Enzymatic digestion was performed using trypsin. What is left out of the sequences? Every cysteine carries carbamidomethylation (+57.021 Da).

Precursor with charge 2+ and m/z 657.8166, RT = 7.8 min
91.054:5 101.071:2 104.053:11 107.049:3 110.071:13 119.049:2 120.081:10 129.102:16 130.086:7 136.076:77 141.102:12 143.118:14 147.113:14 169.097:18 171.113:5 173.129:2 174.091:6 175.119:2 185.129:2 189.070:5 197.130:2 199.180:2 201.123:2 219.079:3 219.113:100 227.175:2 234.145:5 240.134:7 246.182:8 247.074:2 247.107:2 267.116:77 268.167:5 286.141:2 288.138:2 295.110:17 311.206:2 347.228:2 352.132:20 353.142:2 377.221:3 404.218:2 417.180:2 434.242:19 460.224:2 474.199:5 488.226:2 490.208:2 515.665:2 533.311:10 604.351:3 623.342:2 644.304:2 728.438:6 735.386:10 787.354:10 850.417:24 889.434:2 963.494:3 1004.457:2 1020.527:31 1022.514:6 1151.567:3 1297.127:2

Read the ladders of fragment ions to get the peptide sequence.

Precursor record: m/z 657.8166 | charge 2+ | neutral mass 1313.619 Da.

For the y series, read from the C-terminus and start from water plus a proton (19.018):
y1 147.113: +128.095 = K
y2 246.182: +99.069 = V
y3 377.221: +131.039 = M
y4 434.242: +57.021 = G
y5 533.311: +99.069 = V
y6 604.351: +71.040 = A
y7 735.386: +131.035 = M
y8 850.417: +115.031 = D
y9 963.494: +113.077 = L/I
y10 1020.527: +57.033 = G
y11 1151.567: +131.040 = M
Last y ion to whole peptide (MH+): 163.06 = Y

b series, read from the N-terminus, starting from a proton (1.007):
b2 295.110: +294.103 = a gap that could be F + M(+15.99), or M + Y
b3 352.132: +57.022 = G

The matched peptide is YMGIDMAVGMVK, calculated mass 1313.618 Da. The masses do not tell L from I, so that choice is not read from the ladders.

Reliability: 0.99
Marked peaks: y1 at 147.11, y2 at 246.18, y3 at 377.22, y4 at 434.24, y5 at 533.31, y6 at 604.35, y7 at 735.39, y8 at 850.42, y9 at 963.49, y10 at 1020.53, y11 at 1151.57, b2 at 295.11, b3 at 352.13, y1-H2O at 129.10, y1-NH3 at 130.09, a2 at 267.12, internal GI-CO at 143.12, internal GI at 171.11, internal MG at 189.07, internal DM-CO at 219.08, internal DM at 247.07, internal GID at 286.14, internal VGM at 288.14, internal MGID at 417.18, Imm-M at 104.05, Imm-Y at 136.08, b3 iso1 at 353.14